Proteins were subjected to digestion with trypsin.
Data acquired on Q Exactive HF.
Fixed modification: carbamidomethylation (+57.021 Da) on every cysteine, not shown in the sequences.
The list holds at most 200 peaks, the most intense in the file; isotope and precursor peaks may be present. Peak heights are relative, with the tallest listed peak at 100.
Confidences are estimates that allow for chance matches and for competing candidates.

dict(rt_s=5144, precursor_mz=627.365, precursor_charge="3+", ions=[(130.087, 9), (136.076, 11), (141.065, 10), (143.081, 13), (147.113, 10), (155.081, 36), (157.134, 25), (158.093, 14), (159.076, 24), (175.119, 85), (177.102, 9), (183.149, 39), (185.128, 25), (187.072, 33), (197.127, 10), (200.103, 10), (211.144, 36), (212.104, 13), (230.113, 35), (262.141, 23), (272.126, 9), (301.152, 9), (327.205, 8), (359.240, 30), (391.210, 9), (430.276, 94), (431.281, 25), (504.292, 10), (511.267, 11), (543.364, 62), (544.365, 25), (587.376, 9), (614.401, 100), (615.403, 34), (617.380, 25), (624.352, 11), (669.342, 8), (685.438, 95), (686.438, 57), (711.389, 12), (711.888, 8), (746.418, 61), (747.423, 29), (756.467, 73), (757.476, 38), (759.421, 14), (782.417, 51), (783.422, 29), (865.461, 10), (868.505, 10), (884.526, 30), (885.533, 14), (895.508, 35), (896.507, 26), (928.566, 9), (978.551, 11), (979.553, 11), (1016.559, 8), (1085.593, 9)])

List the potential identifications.
1. LPYHLSALTQAAAIAALR	99%

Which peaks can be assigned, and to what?
136.076 is imm. Y, 141.065 is int(SA-H2O), 143.081 is int(AA), 157.134 is int(AL-CO), 158.093 is y1-NH3, 159.076 is int(SA), 175.119 is y1, 183.149 is a2, 185.128 is int(AL), 200.103 is int(QA), 211.144 is b2, 212.104 is int(TQ-H2O), 230.113 is int(TQ), 301.152 is int(TQA), 327.205 is int(AAAI), 359.240 is y3, 430.276 is y4, 431.281 is y4 iso1, 511.267 is b4, 543.364 is y5, 544.365 is y5 iso1, 614.401 is y6, 615.403 is y6 iso1, 624.352 is b5, 685.438 is y7, 686.438 is y7 iso1, 711.389 is b6, 756.467 is y8, 757.476 is y8 iso1, 782.417 is b7, 783.422 is b7 iso1, 884.526 is y9, 885.533 is y9 iso1, 895.508 is b8, 896.507 is b8 iso1, 978.551 is b9-H2O, 979.553 is b9-H2O iso1

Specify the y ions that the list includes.
y1, y3, y4, y5, y6, y7, y8 and y9.

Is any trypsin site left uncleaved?
There are none.

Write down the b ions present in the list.
b2, b4, b5, b6, b7 and b8.

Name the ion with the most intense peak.
Assignment for m/z 614.401: y6, i.e. the last 6 residues (AIAALR), charge 1+.